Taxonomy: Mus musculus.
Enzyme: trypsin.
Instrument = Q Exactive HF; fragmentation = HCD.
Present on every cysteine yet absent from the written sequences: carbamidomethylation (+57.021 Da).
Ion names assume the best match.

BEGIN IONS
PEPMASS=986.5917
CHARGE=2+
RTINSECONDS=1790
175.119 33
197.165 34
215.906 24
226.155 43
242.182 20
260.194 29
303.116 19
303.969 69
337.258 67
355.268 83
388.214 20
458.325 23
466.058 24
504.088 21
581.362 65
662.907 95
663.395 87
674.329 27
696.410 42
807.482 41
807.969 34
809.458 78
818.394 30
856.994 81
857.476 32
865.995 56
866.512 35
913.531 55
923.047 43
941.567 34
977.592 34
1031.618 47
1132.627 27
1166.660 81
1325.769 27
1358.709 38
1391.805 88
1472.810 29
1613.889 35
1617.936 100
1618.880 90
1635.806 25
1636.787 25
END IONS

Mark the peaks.
y2 +LK (260.194), y4 +VV (458.325), y8 (941.567), y10 +PQ (1166.660), y12 +PK (1391.805), y12++ (696.410), y14 +PE (1617.936), y14++ (809.458), y15++ +L (865.995), b2 +KL (242.182), b3 +L (355.268), b5 +PE (581.362), b9 (1031.618), b14 (1613.889), b15++ +V (856.994), b16++ +L (913.531), y15-NH3++ (857.476), b3-H2O (337.258), precursor-H2O++ (977.592), int. PK (226.155)

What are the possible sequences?
KLLPEPKPQPKEEVVLK [almost certain, 99%]

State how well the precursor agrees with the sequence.
The calculated value is m/z 986.5957, and the resulting error is -4.1 ppm.

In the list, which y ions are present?
y2, y4, y8, y10, y12, y14 and y15.

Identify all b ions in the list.
b2, b3, b5, b9, b14, b15 and b16.

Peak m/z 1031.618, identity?
The ion at m/z 1031.618 is b9, corresponding to the first 9 residues (KLLPEPKPQ), charge 1+.